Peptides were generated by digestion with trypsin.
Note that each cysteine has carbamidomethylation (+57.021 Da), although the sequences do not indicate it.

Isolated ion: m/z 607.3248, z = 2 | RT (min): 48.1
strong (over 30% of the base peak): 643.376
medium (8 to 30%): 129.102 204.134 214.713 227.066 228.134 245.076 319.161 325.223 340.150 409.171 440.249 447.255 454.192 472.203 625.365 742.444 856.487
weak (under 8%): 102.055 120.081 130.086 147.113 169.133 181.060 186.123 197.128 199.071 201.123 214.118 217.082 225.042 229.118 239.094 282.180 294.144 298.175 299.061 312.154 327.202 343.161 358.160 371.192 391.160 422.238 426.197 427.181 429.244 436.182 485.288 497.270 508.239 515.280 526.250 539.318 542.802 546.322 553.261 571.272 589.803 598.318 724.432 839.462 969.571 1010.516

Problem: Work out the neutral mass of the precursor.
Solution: It comes to 1212.635 Da, via (m/z − 1.00728) × 2.

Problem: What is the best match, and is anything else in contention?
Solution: EDLNVPVKDGK, confident, 99%

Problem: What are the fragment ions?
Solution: y1+ 147.11, y2+ 204.13, y3+ 319.16, y4+ 447.26, y5+ 546.32, y6+ 643.38, y7+ 742.44, y8+ 856.49, y9+ 969.57, y9++ 485.29, y10++ 542.80, b2+ 245.08, b3+ 358.16, b4+ 472.20, b5+ 571.27, b9+ 1010.52, y1-H2O+ 129.10, y1-NH3+ 130.09, y2-H2O+ 186.12, y4-H2O+ 429.24, y6-H2O+ 625.37, y7-H2O+ 724.43, y8-NH3+ 839.46, b2-H2O+ 227.07, b3-H2O+ 340.15, b4-H2O+ 454.19, b5-H2O+ 553.26, a1+ 102.06, a2+ 217.08, prec-H2O++ 598.32, int. VP-CO 169.13, int. VP 197.13, int. DL-CO 201.12, int. NV 214.12, int. LN 228.13, int. DL 229.12, int. PVK 325.22, int. LNV 327.20, int. DLN 343.16, int. PVKD 440.25, int. PVKDG 497.27

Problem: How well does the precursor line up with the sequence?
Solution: The mass error is 0.0 ppm, as the calculated m/z is 607.3248.